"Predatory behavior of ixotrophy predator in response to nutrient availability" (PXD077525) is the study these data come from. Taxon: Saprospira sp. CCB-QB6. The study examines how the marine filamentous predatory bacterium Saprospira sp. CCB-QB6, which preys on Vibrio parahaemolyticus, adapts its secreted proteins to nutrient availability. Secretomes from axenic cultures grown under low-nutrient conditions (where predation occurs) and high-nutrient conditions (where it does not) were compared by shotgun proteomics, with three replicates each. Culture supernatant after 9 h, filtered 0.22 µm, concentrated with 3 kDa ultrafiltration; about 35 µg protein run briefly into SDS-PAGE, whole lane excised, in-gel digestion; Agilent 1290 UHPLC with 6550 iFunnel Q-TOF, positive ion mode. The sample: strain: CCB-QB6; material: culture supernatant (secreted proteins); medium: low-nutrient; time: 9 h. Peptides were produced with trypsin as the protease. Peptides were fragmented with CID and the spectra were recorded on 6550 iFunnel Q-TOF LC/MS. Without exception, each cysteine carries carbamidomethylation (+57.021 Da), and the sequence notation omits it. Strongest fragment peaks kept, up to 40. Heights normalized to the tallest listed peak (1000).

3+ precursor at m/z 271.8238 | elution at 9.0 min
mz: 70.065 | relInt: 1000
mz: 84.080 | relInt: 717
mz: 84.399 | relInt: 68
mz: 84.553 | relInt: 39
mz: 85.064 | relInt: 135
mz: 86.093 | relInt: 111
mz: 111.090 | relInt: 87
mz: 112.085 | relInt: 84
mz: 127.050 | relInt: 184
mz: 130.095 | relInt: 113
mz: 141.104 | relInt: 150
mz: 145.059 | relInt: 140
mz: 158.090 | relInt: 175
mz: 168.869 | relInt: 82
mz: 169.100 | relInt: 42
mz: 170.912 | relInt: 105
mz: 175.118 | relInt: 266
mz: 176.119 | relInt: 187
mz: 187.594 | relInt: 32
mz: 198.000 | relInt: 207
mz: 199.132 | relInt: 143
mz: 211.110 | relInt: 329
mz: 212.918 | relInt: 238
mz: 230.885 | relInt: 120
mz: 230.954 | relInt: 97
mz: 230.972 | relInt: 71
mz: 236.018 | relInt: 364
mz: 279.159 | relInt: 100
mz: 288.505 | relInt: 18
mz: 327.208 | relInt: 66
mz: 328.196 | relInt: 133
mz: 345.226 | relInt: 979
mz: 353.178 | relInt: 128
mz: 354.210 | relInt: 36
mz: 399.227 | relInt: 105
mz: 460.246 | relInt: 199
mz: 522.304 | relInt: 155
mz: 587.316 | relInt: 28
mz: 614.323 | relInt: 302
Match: AKGPN[Deamidated]GLR
Reliability: confident, 99%
Calculated mass: 812.4505 Da
Share of listed intensity explained: 54%
Backbone bonds with an ion: 5 of 7
Source protein: PDK repeat-containing protein (SapgrDRAFT_0822, J1I2N2)
Residues: 790-797
Precursor neutral mass: 812.450 Da
Peak identities: y1 = 175.118, y3 = 345.226, y4 = 460.246, y5^2+ = 279.159, y6 = 614.323, b4 = 354.210, y1-NH3 = 158.090, y3-NH3 = 328.196, b4-NH3^2+ = 169.100, imm(P) = 70.065, imm(K-NH3) = 84.080, imm(L/I) = 86.093